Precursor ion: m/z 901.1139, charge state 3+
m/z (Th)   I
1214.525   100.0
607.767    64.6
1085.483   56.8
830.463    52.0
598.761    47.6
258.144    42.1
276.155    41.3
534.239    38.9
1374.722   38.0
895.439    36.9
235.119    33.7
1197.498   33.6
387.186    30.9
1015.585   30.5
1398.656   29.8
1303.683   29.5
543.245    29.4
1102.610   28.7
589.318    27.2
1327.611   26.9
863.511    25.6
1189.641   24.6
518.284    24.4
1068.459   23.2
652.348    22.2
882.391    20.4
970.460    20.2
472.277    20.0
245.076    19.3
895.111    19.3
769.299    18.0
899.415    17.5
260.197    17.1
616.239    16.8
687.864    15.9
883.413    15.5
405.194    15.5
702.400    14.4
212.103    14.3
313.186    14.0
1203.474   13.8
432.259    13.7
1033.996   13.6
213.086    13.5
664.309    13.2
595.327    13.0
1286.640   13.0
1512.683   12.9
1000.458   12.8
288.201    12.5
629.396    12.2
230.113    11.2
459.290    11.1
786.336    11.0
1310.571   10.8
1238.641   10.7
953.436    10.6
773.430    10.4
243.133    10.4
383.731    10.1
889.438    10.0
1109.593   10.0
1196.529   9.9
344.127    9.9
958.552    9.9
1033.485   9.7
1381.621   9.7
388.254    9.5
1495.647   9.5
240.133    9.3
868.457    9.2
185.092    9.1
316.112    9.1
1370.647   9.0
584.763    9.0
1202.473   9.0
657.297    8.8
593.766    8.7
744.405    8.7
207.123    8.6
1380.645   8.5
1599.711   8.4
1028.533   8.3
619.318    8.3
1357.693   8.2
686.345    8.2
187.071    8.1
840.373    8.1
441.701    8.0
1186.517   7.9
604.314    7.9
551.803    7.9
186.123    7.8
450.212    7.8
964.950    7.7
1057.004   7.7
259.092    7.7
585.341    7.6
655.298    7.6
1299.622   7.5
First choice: QQERDELADEIANSSGKGALALEEK
Est. probability: 0.99
Elemental formula: C111H185N33O45
Error: -0.1 ppm
Explained intensity: 76%
Protein match: Myosin-9 (MYH9, P35579)
Residues: 1700-1724
Precursor neutral mass: 2700.320 Da
Order not shown by the fragments: Q1-D5, E24-K25
Labelled peaks: 276.155 y2 | 405.194 y3 | 518.284 y4 | 589.318 y5 | 702.400 y6 | 773.430 y7 | 830.463 y8 | 958.552 y9 | 1015.585 y10 | 1102.610 y11 | 551.803 y11^2 | 1189.641 y12 | 595.327 y12^2 | 1303.683 y13 | 652.348 y13^2 | 1374.722 y14 | 687.864 y14^2 | 744.405 y15^2 | 657.297 b5 | 786.336 b6 | 899.415 b7 | 450.212 b7^2 | 970.460 b8 | 1085.483 b9 | 543.245 b9^2 | 1214.525 b10 | 607.767 b10^2 | 1327.611 b11 | 664.309 b11^2 | 1398.656 b12 | 1512.683 b13 | 1599.711 b14 | 964.950 b18^2 | 1000.458 b19^2 | 1057.004 b20^2 | 258.144 y2-18 | 387.186 y3-18 | 1286.640 y13-17 | 1357.693 y14-17 | 769.299 b6-17 | 882.391 b7-17 | 441.701 b7-17^2 | 953.436 b8-17 | 1068.459 b9-17 | 534.239 b9-18^2 | 1196.529 b10-18 | 1197.498 b10-17 | 598.761 b10-18^2 | 1310.571 b11-17 | 655.298 b11-18^2 | 1380.645 b12-18 | 1381.621 b12-17 | 1495.647 b13-17 | 1299.622 a11 | 1370.647 a12 | 895.111 parent-18^3 | 895.439 parent-17^3 | 186.123 internal-GK | 187.071 internal-AD | 243.133 internal-EL | 245.076 internal-DE | 259.092 internal-EE | 313.186 internal-GALA | 316.112 internal-ADE

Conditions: Derived from Homo sapiens. Sample details: clinical group: rheumatoid arthritis; material: CD4+ T cells; treatment: tocilizumab; time: 4 months; method: LC-MS/MS Q Exactive. The technique used to fragment the peptides was HCD.